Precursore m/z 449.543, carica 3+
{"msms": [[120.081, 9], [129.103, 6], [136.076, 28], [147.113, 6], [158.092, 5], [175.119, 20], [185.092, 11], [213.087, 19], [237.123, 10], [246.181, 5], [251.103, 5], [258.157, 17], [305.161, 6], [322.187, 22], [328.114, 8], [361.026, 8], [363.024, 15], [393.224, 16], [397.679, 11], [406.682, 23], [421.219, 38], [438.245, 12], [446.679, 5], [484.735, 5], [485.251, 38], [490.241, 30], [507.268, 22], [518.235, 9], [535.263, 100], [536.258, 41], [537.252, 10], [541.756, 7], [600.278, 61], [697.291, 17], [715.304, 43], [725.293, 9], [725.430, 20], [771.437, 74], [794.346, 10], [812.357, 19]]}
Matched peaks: 120.081 [imm. F], 136.076 [imm. Y], 158.092 [y1-NH3], 175.119 [y1], 185.092 [internal PD-CO], 213.087 [internal PD], 258.157 [b2], 305.161 [y2-NH3], 322.187 [y2], 328.114 [internal PDD], 393.224 [a3], 397.679 [y6-H2O++], 406.682 [y6++], 421.219 [b3], 485.251 [y3], 507.268 [a4], 518.235 [b4-NH3], 535.263 [b4], 600.278 [y4], 697.291 [y5-H2O], 715.304 [y5], 794.346 [y6-H2O], 812.357 [y6]
Putative peptide: RTYNPDDYFR, 99%
Mods: none
Chemical formula: C60H83N17O19
Monoisotopic mass: 1345.6051 Da
Share of listed intensity explained: 67%
Bonds covered: 8 of 9
Species: Homo sapiens
Order taken from the database: R1-T2

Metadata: The sample originates from Homo sapiens. Enzyme: trypsin. Fragmentation by HCD.